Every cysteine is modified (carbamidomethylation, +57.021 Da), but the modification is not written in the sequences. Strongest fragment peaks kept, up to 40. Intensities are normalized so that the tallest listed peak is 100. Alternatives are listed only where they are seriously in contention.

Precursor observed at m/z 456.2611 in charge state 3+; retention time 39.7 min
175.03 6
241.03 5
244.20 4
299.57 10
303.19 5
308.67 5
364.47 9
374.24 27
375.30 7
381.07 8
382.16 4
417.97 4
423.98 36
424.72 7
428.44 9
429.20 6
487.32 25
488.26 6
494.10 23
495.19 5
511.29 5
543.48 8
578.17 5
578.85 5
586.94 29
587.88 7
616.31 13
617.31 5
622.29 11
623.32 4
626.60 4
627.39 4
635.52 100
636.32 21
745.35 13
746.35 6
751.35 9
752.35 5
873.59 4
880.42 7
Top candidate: PPSVLQEELAKR
Est. probability: 0.99
Molecular formula: C60H103N17O19 | Calculated mass: 1365.7616 Da | Error: -0.1 ppm | Bonds covered: 10 of 11 | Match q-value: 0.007 | Order not shown by the fragments: L5-Q6
Peak annotations: 175.03 -> y1+ | 303.19 -> y2+ | 374.24 -> y3+ | 487.32 -> y4+ | 244.20 -> y4++ | 616.31 -> y5+ | 308.67 -> y5++ | 745.35 -> y6+ | 543.48 -> y9++ | 586.94 -> y10++ | 635.52 -> y11++ | 423.98 -> y11+++ | 381.07 -> b4+ | 622.29 -> b6+ | 751.35 -> b7+ | 880.42 -> b8+ | 494.10 -> b5+ or y8++ | 375.30 -> y3+ isotope | 617.31 -> y5+ isotope | 623.32 -> b6+ isotope | 746.35 -> y6+ isotope | 752.35 -> b7+ isotope

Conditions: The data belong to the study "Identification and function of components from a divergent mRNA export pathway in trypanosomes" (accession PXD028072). Species sampled: Trypanosoma cruzi Dm28c. Sample details: strain: Dm28c; treatment: pull-down bait TcSub2. The enzyme used for digestion was trypsin. Mass spectrometer used: LTQ Orbitrap XL ETD. MS2 resolution: low (0.5 m/z tolerance).